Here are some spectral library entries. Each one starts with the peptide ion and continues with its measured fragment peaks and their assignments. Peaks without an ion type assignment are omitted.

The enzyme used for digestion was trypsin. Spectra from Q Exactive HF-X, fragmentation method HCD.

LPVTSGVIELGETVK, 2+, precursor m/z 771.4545
102.057 98 imm E
129.104 326 y1-H2O
130.088 83 y1-NH3
147.115 262 y1
169.136 468 PV-CO internal
183.152 430 a2
187.074 120 GE internal
197.131 407 PV internal
211.147 941 b2
246.184 72 y2
280.169 111 PVT-H2O internal
298.180 283 PVT internal
310.216 343 b3
347.233 144 y3
385.213 86 PVTS internal
393.255 102 b4-H2O
411.266 202 b4
480.290 87 b5-H2O
498.300 73 b5
533.300 241 y5
541.305 149 PVTSGV internal
626.398 81 a7
646.385 192 y6
654.391 159 b7
705.902 155 y14-H2O^2
714.910 595 y14^2
775.429 284 y7
888.515 477 y8
896.523 70 b9
987.586 145 y9
1044.607 430 y10
1131.641 568 y11
1214.676 77 y12-H2O
1232.688 999 y12
1331.758 351 y13
Probability: 99%